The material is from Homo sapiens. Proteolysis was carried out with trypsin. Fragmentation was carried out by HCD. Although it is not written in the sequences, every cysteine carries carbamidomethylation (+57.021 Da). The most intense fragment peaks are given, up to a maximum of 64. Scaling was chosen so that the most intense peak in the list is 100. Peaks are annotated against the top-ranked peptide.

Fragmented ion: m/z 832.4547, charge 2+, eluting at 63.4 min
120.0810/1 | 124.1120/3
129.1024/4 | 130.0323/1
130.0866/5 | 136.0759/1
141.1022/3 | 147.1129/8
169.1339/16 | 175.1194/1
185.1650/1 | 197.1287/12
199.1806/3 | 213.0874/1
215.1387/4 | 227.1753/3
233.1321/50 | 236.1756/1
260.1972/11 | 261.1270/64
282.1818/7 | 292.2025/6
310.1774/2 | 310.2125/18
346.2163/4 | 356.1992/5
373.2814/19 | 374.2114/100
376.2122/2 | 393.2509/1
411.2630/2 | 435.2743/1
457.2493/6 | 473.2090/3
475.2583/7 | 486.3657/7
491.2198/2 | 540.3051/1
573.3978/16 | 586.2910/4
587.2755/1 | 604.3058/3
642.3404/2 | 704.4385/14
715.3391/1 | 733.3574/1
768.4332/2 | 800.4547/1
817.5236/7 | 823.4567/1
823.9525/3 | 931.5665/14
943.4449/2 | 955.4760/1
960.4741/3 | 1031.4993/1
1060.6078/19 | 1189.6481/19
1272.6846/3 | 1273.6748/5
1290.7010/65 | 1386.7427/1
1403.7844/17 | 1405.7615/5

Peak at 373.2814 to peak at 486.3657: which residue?
The distance between the peaks is 113.0843, which fits the residue mass of leucine or isoleucine (L/I), 113.0841.

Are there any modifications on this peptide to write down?
Yes. Modification entry: oxidation on M1.

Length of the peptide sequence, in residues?
Its length is 14 residues.

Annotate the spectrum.
374.2114 is b3 | 1290.7010 is y11 | 261.1270 is b2 | 233.1321 is a2 | 1060.6078 is y9 | 373.2814 is y3 | 1189.6481 is y10 | 310.2125 is b3-CH4SO | 1403.7844 is y12 | 573.3978 is y5 | 704.4385 is y6 | 931.5665 is y8 | 197.1287 is b2-CH4SO | 260.1972 is y2 | 147.1129 is y1 | 817.5236 is y7 | 475.2583 is b4 | 486.3657 is y4 | 457.2493 is b4-H2O | 356.1992 is b3-H2O | 1273.6748 is y11-NH3 | 130.0866 is y1-NH3 | 346.2163 is a3 | 586.2910 is b5-H2O | 129.1024 is y1-H2O | 215.1387 is int. IT | 1272.6846 is y11-H2O | 199.1806 is int. LI-CO | 604.3058 is b5 | 960.4741 is b8 | 227.1753 is int. LI | 411.2630 is b4-CH4SO | 943.4449 is b8-NH3 | 540.3051 is b5-CH4SO | 823.4567 is prec-H2O++ | 715.3391 is b6-H2O | 800.4547 is prec-CH4SO++

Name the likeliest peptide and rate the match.
M[Oxidation]LITEENLMSIIIK 99%

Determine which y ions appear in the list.
y1, y2, y3, y4, y5, y6, y7, y8, y9, y10, y11 and y12.

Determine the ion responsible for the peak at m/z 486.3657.
For m/z 486.3657, the assignment is y4: the last 4 residues (IIIK), charge 1+.